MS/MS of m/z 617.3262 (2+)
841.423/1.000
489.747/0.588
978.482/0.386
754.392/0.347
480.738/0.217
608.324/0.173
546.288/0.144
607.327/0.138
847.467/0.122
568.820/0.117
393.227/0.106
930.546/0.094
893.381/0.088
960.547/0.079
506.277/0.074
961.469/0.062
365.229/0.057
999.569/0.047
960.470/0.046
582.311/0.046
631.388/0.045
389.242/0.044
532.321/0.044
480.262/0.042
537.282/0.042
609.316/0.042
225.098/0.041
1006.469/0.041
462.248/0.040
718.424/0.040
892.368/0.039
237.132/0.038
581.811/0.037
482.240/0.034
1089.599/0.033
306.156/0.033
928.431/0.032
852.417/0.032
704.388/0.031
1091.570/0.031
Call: AAIHSFTMSLR
Confidence: more likely than not
Other candidates: AALHSFTMSLR [less likely]; AAIHSFTMSIR [less likely]
Mass alone cannot separate the I and L versions.
Matched peaks for the leading candidate: 841.423 y7, 489.747 y8(2+), 978.482 y8, 754.392 y6, 480.738 y8-18(2+), 608.324 precursor-18(2+), 546.288 y9(2+), 607.327 y5, 393.227 b4, 506.277 y4, 961.469 y8-17, 365.229 a4, 960.470 y8-18, 582.311 y10(2+) iso1, 480.262 b5, 537.282 y9-18(2+), 609.316 b6-18, 225.098 int HS, 462.248 b5-18, 581.811 y10(2+), 928.431 b9-18, 1091.570 y9

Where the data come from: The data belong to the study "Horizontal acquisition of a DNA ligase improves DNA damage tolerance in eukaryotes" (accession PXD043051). The material is from Adineta vaga. The proteins had been digested by trypsin. The experiment used timsTOF Pro as its mass spectrometer.